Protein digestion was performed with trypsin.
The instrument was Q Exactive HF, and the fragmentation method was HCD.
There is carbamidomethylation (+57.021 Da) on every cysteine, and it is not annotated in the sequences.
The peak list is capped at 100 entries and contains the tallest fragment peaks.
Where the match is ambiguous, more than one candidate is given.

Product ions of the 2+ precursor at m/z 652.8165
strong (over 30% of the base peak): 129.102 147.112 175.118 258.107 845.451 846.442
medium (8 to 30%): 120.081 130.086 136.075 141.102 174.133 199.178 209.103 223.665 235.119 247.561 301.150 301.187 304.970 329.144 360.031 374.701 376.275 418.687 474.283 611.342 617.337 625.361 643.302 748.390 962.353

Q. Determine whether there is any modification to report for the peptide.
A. No, nothing to report.

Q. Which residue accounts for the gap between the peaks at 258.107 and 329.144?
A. The spacing of 71.037 matches alanine (A), whose residue mass is 71.037.

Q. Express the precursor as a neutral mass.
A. The neutral mass is 1303.618 Da, from (m/z − 1.00728) × 2.

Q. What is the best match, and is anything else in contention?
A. AADAMPHHWIR
Confidence: 0.99

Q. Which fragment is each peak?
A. y1 (175.12), y3 (474.28), y4 (611.34), y5 (748.39), y5²⁺ (374.70), y6 (845.45), b3 (258.11), b4 (329.14), a4 (301.15)